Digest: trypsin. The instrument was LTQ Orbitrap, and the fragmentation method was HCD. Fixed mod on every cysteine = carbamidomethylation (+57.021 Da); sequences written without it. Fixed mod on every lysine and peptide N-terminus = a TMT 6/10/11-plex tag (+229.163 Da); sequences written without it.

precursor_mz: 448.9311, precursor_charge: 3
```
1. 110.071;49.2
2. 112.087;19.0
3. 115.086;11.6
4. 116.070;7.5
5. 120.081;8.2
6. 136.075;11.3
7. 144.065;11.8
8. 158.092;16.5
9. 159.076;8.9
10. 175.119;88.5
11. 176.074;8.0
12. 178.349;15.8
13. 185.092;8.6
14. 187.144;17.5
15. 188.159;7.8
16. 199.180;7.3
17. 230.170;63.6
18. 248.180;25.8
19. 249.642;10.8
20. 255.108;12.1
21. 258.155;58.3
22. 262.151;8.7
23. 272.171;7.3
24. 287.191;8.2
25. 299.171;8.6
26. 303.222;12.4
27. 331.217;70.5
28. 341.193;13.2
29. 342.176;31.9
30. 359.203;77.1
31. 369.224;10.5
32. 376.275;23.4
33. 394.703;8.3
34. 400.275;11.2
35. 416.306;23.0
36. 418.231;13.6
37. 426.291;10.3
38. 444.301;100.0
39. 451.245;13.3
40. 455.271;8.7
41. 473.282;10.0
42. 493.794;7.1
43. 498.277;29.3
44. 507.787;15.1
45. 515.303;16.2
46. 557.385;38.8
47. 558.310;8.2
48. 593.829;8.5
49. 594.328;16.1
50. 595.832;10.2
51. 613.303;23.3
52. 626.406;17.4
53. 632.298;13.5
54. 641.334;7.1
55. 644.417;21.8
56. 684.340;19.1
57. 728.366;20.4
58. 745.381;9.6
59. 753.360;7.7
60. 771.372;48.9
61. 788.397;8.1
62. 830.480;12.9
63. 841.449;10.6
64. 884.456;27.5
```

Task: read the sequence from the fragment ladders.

The 3+ precursor at m/z 448.9311 corresponds to a neutral mass of 1343.771 Da.

y series, C-terminal end first, starting from the mass of water plus a proton (19.018):
y1 175.119: +156.101 = R
y2 262.151: +87.032 = S
y3 359.203: +97.052 = P
y4 515.303: +156.100 = R
y(n) 788.397: +273.094 = maybe S + W; order not shown
Interval from the last y ion to the full peptide (MH+): 556.38 = an unread stretch

We read the b series from the N-terminus, starting from a proton (1.007):
b1 331.217: +330.210 = T with the terminal +229.16
b2 444.301: +113.084 = L/I
b3 557.385: +113.084 = L/I
b4 644.417: +87.032 = S
b(n) 830.480: +186.063 = maybe W, or A + D, or E + G; order not shown

Partial sequence: TLLS[186.063 Da]RPSR. L is written for L/I.

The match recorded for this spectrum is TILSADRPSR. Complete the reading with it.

186.063 Da is AD, whose residues add up to 186.064.
Calculated mass 1343.772 Da; observed 1343.771 Da.

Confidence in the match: almost certain, 99%
Assigned peaks: y(1) (175.119) | y(2) (262.151) | y(3) (359.203) | y(4) (515.303) | y(4)^2 (258.155) | y(7) (788.397) | y(7)^2 (394.703) | y(8)^2 (451.245) | y(9)^2 (507.787) | b(1) (331.217) | b(2) (444.301) | b(3) (557.385) | b(4) (644.417) | b(6) (830.480) | b(7)^2 (493.794) | y(1)-17 (158.092) | y(3)-18 (341.193) | y(3)-17 (342.176) | y(4)-17 (498.277) | y(4)-17^2 (249.642) | y(5)-17 (613.303) | y(6)-17 (684.340) | y(7)-17 (771.372) | y(8)-17 (884.456) | b(2)-18 (426.291) | b(4)-18 (626.406) | a(1) (303.222) | a(2) (416.306) | SA internal (159.076) | PS internal (185.092) | Imm-R-17 (112.087) | cleaved tag (230.170)